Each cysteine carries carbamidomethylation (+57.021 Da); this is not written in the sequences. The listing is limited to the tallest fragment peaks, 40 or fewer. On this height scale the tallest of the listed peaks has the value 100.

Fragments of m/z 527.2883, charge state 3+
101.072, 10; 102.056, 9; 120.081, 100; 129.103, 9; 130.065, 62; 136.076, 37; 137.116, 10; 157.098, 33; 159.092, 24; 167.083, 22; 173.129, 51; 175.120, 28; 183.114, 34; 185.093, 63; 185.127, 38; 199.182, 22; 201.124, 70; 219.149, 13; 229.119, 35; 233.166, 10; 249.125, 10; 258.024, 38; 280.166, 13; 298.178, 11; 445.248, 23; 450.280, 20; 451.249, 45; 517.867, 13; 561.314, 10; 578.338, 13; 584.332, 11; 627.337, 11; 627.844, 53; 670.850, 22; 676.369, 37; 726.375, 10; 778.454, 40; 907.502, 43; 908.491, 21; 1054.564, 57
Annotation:
185.127 y1
450.280 y3
578.338 y4
778.454 y6
907.502 y7
1054.564 y8
584.332 y9++
627.844 y10++
676.369 y11++
451.249 y11+++
229.119 b2
561.314 y4-NH3
445.248 y7-H2O++
201.124 a2
298.178 a3
157.098 int. PS-CO
167.083 int. PS-H2O
185.093 int. PS
101.072 imm Q
102.056 imm E
120.081 imm F
First choice: LDPSIFESLQK[Label:13C(6)15N(2)]ER[Label:13C(6)15N(4)] (very high, 99%)
Formula: C57[13C]12H112N12[15N]6O23 | Mass error: +3.7 ppm | Intensity explained: 63% | Backbone bonds with an ion: 9 of 12 | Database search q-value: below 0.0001 | Source protein: RuvB-like 1 (RUVBL1, Q9Y265) | Position in protein: 172-184 | Measured neutral mass: 1578.843 Da | Order not fixed by the main ion series: L1-D2, S8-L9, K11-E12

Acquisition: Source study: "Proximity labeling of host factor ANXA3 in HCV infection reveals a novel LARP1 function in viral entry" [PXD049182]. Conditions of this sample: organism: Homo sapiens; hepatitis C virus; strain: Huh7.5; material: cell lysate streptavidin pull-down; extract: biotinylated proteins, streptavidin enrichment, in-gel trypsin digest. The sample was digested using trypsin. The instrument in this experiment was Q Exactive; ions were fragmented by HCD.